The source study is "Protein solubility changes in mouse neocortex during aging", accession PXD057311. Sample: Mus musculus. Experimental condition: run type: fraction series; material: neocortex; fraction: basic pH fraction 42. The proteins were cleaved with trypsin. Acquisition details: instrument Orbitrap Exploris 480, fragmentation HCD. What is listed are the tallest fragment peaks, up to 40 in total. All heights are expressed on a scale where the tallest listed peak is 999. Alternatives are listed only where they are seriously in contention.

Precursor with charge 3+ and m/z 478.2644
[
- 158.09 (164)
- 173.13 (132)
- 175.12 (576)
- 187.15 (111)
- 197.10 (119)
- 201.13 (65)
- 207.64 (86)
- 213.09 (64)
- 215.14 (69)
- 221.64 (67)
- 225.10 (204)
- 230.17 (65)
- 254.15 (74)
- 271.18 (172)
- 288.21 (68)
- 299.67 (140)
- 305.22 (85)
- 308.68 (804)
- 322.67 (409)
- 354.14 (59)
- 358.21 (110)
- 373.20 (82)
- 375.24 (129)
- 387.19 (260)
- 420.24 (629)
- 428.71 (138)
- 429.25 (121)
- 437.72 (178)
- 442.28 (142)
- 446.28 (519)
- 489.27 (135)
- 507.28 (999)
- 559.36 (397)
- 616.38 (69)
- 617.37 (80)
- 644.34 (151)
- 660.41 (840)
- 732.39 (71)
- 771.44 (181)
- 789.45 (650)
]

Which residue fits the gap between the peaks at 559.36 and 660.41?
The difference is 101.05, which corresponds to threonine (T), residue mass 101.05.

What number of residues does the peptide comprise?
A total of 10 residues.

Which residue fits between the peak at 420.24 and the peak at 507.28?
The gap equals 87.04 and corresponds to serine (S), which has a residue mass of 87.03.

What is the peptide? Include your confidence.
1) [TMTpro]-DSHETIASLR: 99%

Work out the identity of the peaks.
175.12 (y1), 288.21 (y2), 375.24 (y3), 446.28 (y4), 559.36 (y5), 660.41 (y6), 789.45 (y7), 420.24 (b1), 507.28 (b2), 644.34 (b3), 322.67 (b3²⁺), 387.19 (b4²⁺), 437.72 (b5²⁺), 158.09 (y1-NH3), 271.18 (y2-NH3), 358.21 (y3-NH3), 429.25 (y4-NH3), 771.44 (y7-H2O), 489.27 (b2-H2O), 428.71 (b5-H2O²⁺), 173.13 (int. SL-CO), 187.15 (int. TI-CO), 197.10 (int. SH-CO), 201.13 (int. SL), 215.14 (int. TI), 225.10 (int. SH), 354.14 (int. SHE), 305.22 (intact tag)

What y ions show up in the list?
y1, y2, y3, y4, y5, y6 and y7.

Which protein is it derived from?
Kinesin-like protein KIFC3 (Kifc3, O35231), residues 237 to 246.

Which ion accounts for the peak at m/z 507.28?
The peak at m/z 507.28 belongs to b2, i.e. the first 2 residues (DS), charge 1+.